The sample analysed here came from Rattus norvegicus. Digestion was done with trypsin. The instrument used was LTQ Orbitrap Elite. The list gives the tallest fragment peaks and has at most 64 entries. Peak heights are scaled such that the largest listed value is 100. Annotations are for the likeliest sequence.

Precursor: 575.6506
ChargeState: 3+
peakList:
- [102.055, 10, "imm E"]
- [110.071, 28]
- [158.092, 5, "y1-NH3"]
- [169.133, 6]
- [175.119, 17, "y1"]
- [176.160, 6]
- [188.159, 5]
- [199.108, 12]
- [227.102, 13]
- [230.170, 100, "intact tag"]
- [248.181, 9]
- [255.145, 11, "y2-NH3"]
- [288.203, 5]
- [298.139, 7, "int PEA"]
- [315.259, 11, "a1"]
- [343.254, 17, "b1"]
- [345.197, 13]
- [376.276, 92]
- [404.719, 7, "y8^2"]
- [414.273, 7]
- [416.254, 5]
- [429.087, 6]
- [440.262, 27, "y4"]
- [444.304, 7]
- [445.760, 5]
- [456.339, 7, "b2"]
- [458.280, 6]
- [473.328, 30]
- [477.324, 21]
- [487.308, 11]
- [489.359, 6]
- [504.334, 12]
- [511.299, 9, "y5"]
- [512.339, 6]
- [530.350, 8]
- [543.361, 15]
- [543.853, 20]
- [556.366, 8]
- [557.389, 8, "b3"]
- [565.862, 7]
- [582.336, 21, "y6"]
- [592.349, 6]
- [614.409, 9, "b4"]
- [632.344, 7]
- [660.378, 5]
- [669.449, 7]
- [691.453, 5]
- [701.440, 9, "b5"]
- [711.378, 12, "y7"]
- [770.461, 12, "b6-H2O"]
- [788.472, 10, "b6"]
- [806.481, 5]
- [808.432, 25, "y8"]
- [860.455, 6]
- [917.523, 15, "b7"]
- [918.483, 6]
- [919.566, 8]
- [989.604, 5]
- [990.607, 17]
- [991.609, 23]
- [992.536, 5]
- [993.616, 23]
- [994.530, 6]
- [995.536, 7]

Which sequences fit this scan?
{"(+229.16)-ILTGSSEPEAAPAPR": "99%"}

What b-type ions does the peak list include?
b1, b2, b3, b4, b5, b6 and b7.

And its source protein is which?
ProSAAS (Pcsk1n, Q9QXU9), residues 202 to 216.

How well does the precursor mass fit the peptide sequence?
The calculated m/z equals 575.6509; accordingly, the error equals -0.5 ppm.

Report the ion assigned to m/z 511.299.
m/z: 511.299 | Ion: y5 | Description: the last 5 residues (APAPR), charge 1+